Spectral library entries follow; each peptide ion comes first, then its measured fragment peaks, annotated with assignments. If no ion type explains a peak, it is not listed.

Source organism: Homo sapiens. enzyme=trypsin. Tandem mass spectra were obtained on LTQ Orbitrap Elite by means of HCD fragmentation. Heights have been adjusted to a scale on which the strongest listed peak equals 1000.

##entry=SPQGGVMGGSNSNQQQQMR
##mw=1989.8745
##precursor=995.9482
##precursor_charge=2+
Peak m/z  Height    Ion
157.098   353       a(2)
158.093   47        y(1)-NH3
175.119   225       y(1)
185.093   148       b(2)
198.125   51        PQ-CO internal
214.120   64        GGV internal
226.119   333       PQ internal
243.110   89        NQ internal
283.141   106       PQG internal
295.140   182       b(3)-H2O
306.161   159       y(2)
313.151   99        b(3)
340.162   125       PQGG internal
342.178   77        a(4)
370.173   83        b(4)
409.184   89        b(5)-H2O
410.169   69        b(5)-NH3
427.195   218       b(5)
434.219   206       y(3)
439.232   99        PQGGV internal
498.269   404       a(6)
508.254   110       b(6)-H2O
509.242   83        b(6)-NH3
526.262   247       b(6)
562.277   185       y(4)
639.289   51        y(11)(2+)
657.301   67        b(7)
673.312   48        y(5)-NH3
690.338   187       y(5)
818.396   154       y(6)
895.396   43        y(17)-NH3(2+)
915.411   42        y(7)-NH3
932.440   106       y(7)
952.426   77        y(18)(2+)
1019.470  188       y(8)
1133.515  143       y(9)
1220.544  190       y(10)
1277.570  293       y(11)
1317.564  118       y(12)-NH3
1334.590  1000      y(12)
1448.605  124       y(13)-NH3
1465.631  854       y(13)
1564.705  154       y(14)
1621.713  167       y(15)
1661.706  48        y(16)-NH3
1678.741  409       y(16)
1789.782  73        y(17)-NH3
1806.787  125       y(17)
Estimated probability: 0.99